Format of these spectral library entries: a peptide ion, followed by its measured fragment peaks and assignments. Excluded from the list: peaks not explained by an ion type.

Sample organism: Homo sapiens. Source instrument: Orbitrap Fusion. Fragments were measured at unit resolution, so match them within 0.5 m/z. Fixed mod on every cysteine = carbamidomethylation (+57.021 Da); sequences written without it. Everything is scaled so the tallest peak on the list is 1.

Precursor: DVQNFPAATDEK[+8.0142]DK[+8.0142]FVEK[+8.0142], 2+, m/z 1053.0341
1501.7,1.00 = y_13;
1502.7,0.51 = y_13 iso1;
383.2,0.50 = y_3;
457.1,0.38 = b_4;
604.3,0.34 = b_5;
751.5,0.31 = y_13^2+;
343.1,0.25 = b_3;
215.1,0.20 = b_2;
187.1,0.20 = a_2;
284.1,0.19 = y_2;
1046.6,0.18 = y_8;
666.4,0.17 = y_5
Assignment confidence: 99%

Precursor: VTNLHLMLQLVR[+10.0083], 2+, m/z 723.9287
882.6,1.00 = y_7;
1019.6,0.87 = y_8;
769.5,0.73 = y_6;
1020.6,0.46 = y_8 iso1;
510.5,0.41 = y_8^2+;
883.5,0.39 = y_7 iso1;
297.2,0.28 = b_3-H2O;
770.5,0.24 = y_6 iso1;
185.1,0.24 = y_1;
315.2,0.23 = b_3;
638.5,0.23 = y_5;
537.3,0.19 = a_5;
565.4,0.17 = b_5;
1132.7,0.16 = y_9;
525.4,0.15 = y_4;
674.5,0.14 = y_11^2+;
1246.7,0.11 = y_10;
678.5,0.11 = b_6;
183.1,0.10 = b_2-H2O;
428.2,0.10 = b_4;
567.0,0.10 = y_9^2+;
1133.7,0.10 = y_9 iso1;
201.2,0.09 = b_2;
400.2,0.09 = a_4;
173.1,0.08 = a_2;
397.3,0.08 = y_3;
905.5,0.07 = b_8-NH3;
1247.7,0.07 = y_10 iso1;
650.4,0.07 = a_6
Assignment confidence: 99%